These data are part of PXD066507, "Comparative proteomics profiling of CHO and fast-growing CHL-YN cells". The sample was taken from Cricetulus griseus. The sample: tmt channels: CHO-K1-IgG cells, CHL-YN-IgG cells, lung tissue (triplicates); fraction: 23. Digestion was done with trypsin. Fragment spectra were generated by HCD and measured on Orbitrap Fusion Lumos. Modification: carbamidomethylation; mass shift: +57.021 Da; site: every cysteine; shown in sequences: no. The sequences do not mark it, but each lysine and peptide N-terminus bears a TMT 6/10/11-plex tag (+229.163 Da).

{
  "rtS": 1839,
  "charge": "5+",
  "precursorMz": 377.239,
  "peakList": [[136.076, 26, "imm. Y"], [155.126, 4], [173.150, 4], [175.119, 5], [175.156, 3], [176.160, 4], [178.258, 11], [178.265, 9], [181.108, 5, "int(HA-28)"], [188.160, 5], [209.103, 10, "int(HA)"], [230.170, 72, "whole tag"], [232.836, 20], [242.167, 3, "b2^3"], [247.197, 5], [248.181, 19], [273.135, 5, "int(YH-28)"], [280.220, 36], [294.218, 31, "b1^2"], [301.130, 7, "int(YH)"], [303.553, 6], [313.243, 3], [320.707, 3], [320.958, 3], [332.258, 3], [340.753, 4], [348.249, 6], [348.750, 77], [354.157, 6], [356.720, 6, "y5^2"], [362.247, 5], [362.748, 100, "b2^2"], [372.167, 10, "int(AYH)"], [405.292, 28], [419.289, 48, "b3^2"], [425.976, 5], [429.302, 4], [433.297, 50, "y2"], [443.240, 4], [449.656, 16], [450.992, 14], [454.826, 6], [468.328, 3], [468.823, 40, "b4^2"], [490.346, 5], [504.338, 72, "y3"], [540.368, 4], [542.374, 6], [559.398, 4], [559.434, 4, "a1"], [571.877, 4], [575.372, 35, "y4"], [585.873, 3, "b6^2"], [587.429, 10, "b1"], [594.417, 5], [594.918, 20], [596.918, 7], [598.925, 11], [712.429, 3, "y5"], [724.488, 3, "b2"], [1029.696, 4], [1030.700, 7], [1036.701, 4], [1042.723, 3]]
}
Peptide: KHIVAYHAAGK
Confidence in the match: 0.99
Not ruled out: -
Mods: only the fixed ones | Calculated mass: 1881.1557 Da | Bond coverage: 8 of 10 | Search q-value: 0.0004 | Observed mass: 1881.159 Da | Order not shown by the fragments: A5-Y6, G10-K11